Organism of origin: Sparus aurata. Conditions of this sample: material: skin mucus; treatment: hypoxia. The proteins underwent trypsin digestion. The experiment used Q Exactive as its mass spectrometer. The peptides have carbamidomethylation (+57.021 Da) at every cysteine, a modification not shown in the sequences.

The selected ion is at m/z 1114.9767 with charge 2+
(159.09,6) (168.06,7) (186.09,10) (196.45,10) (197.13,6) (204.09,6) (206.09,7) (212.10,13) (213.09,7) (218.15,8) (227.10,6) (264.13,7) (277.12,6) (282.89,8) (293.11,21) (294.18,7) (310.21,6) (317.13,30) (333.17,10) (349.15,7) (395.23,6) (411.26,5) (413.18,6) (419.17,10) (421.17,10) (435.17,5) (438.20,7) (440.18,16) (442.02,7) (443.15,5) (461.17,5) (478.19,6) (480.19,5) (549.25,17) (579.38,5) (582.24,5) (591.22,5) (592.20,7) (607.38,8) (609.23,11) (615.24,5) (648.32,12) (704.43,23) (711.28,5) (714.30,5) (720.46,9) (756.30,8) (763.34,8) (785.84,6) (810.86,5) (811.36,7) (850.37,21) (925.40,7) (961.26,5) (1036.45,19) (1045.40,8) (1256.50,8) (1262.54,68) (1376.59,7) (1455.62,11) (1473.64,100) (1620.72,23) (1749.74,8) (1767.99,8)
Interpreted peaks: 218.15 -> y2 +AK, 333.17 -> y3 +D, 549.25 -> y5 +SE, 648.32 -> y6 +V, 763.34 -> y7 +D, 850.37 -> y8 +S, 1036.45 -> y9 +W, 1262.54 -> y11 +PE, 1376.59 -> y12 +N, 1473.64 -> y13 +P, 1620.72 -> y14 +F, 810.86 -> y14^2, 1749.74 -> y15 +E, 317.13 -> b3 +MGQ, 480.19 -> b4 +Y, 609.23 -> b5 +E, 756.30 -> b6 +F, 1455.62 -> y13-H2O, 591.22 -> b5-H2O, 592.20 -> b5-NH3, 186.09 -> int(GQ), 212.10 -> int(PN), 227.10 -> int(PE), 277.12 -> int(EF), 293.11 -> int(YE), 349.15 -> int(GQY), 413.18 -> int(PEW), 421.17 -> int(QYE), 438.20 -> int(PNPE), 440.18 -> int(YEF), 478.19 -> int(GQYE), 615.24 -> int(PEWSD), 714.30 -> int(PEWSDV), 159.09 -> imm. W, 811.36 -> y14^2+i
Assignment: MGQYEFPNPEWSDVSEDAK, 99%
Monoisotopic mass: 2227.9368 Da | Error: +0.9 ppm | Intensity explained: 71% | Bonds covered: 13 of 18 | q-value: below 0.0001 | Organism: Sparus aurata | Residues whose order the peaks leave open: M1-Q3, P9-E10, S15-E16, A18-K19